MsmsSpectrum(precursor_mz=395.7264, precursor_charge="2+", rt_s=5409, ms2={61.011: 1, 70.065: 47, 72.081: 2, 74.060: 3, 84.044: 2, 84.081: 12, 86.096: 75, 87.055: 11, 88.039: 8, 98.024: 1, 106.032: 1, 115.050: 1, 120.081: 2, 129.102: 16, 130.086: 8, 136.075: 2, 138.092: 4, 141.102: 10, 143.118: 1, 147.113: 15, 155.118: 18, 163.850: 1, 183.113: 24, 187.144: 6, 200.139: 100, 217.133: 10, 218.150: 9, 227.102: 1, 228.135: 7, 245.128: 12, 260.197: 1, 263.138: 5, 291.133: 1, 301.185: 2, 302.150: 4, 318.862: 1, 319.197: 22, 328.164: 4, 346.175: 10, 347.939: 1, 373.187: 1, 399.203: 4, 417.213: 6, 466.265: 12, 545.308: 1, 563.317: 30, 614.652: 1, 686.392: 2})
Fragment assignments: y1 +K 147.113, y2 +A 218.150, y3 +T 319.197, y4 +F 466.265, y5 +P 563.317, b2 +NL 228.135, y1-H2O 129.102, y1-NH3 130.086, y3-H2O 301.185, y5-H2O 545.308, a1 87.055, a2 200.139, internal PF-CO 217.133, internal PF 245.128, internal PFT-H2O 328.164, internal PFT 346.175, internal PFTA 417.213, immonium P 70.065, immonium T 74.060, immonium K-NH3 84.081, immonium L/I 86.096, immonium F 120.081
Peptide: NLPFTAK - 99%
PTMs: none
Molecular formula: C37H59N9O10
Theoretical neutral mass: 789.4385 Da
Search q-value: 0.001
Taxon: Helicobacter pylori
Precursor neutral mass: 789.438 Da
Order not shown by the fragments: N1-L2

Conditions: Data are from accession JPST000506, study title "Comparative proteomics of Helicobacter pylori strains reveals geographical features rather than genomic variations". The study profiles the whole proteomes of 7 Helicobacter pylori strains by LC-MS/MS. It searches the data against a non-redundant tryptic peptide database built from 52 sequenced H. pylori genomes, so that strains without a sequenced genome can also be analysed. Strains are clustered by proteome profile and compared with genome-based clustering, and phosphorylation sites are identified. Conditions of this sample: organism: Helicobacter pylori. Proteins were cut into peptides with trypsin.